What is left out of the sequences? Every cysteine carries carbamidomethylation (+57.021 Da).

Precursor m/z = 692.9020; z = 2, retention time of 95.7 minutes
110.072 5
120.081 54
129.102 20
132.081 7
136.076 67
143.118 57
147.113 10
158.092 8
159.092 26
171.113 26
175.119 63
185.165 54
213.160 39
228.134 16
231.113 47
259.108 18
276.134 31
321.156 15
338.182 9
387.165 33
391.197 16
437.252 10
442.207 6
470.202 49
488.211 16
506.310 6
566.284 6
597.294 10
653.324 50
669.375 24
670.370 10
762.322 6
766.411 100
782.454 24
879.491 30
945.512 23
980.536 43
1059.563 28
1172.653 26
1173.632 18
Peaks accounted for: 136.076 imm(Y), 175.119 y1, 120.081 imm(F), 185.165 a2, 213.160 b2, 879.491 b7, 1059.563 y8, 1172.653 y9, 782.454 y6, 669.375 y5, 945.512 y7, 391.197 INY internal, 228.134 IN internal, 158.092 y1-NH3, 506.310 y4
First choice: LVINYLYAFLR [near certain, 99%]
Elemental formula: C69H105N15O15
Matched intensity: 43%
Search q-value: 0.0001
Neutral mass: 1383.789 Da

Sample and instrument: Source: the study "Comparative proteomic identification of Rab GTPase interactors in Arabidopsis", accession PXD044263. The sample is from Arabidopsis thaliana. The sample: strain: Col-0; material: roots; treatment: naphthyl acetic acid; dose: 5 µM; time: 3 days after treatment (17 days growth); medium: 0.3x Murashige and Skoog, 1% sucrose, liquid; extract: anti-GFP co-immunoprecipitation of crosslinked microsomes. Proteins were subjected to digestion with trypsin. MS/MS acquired on Q Exactive.